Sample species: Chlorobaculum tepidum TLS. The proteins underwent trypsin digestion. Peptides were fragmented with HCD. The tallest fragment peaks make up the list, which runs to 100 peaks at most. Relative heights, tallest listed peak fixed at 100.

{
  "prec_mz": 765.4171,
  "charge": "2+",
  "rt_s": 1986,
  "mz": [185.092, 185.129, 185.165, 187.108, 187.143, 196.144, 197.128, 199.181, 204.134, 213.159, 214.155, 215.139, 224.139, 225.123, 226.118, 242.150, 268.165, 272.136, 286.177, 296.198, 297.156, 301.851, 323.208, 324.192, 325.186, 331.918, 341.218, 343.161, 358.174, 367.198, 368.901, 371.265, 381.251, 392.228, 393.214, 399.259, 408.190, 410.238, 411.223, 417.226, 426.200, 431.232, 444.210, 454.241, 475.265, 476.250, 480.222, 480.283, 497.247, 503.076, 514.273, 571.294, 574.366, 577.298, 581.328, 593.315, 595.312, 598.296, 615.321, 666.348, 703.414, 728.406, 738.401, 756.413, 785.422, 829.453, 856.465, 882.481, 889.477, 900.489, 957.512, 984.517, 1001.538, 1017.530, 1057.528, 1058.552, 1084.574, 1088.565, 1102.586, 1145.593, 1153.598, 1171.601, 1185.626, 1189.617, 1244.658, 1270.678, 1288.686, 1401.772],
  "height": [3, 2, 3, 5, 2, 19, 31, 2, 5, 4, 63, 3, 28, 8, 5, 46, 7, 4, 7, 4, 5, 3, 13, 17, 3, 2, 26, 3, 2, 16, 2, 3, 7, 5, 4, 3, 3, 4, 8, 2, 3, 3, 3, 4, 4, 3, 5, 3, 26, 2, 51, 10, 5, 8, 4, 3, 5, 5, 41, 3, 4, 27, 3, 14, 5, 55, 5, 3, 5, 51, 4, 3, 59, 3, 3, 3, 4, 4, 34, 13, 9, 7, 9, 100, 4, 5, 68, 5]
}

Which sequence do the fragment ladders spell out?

The 2+ precursor ion, m/z 765.4171, has neutral mass 1528.820 Da.

y ladder from the C-terminus, baseline water + proton = 19.018:
y? 514.273: +495.255 = residues left unassigned
y? 615.321: +101.048 = T
y? 728.406: +113.085 = L/I
y? 829.453: +101.047 = T
y? 900.489: +71.036 = A
y? 1001.538: +101.049 = T
y? 1102.586: +101.048 = T
y? 1189.617: +87.031 = S
y? 1288.686: +99.069 = V
y? 1401.772: +113.086 = L/I
MH+ exceeds the last y ion by 128.05, corresponding to Q

b ladder from the N-terminus, baseline proton = 1.007:
b2 242.150: +241.143 = possibly L/I + Q (order not shown)
b3 341.218: +99.068 = V

The steps fix QLVSTTATLT[gap 495.255], where a mass stands for residues that they leave open. Mass does not tell L from I, so L stands for either.

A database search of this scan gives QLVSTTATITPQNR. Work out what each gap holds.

The gap of 495.255 is PQNR, calculated 495.255.
The peptide's calculated mass is 1528.821 Da.

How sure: 0.99
Identified fragments: 185.165 int LV-CO | 187.108 int VS | 187.143 int TI-CO | 197.128 int TI-H2O | 213.159 int LV | 214.155 a2 | 215.139 int TI | 224.139 b2-H2O | 225.123 b2-NH3 | 226.118 int PQ | 242.150 b2 | 268.165 int ATI-H2O | 272.136 y2-NH3 | 286.177 int ATI | 323.208 b3-H2O | 324.192 b3-NH3 | 341.218 b3 | 410.238 b4-H2O | 411.223 b4-NH3 | 497.247 y4-NH3 | 514.273 y4 | 595.312 y11²⁺ | 598.296 y5-NH3 | 615.321 y5 | 728.406 y6 | 756.413 precursor-H2O²⁺ | 829.453 y7 | 882.481 y8-H2O | 900.489 y8 | 984.517 y9-NH3 | 1001.538 y9 | 1084.574 y10-H2O | 1102.586 y10 | 1171.601 y11-H2O | 1189.617 y11 | 1270.678 y12-H2O | 1288.686 y12 | 1401.772 y13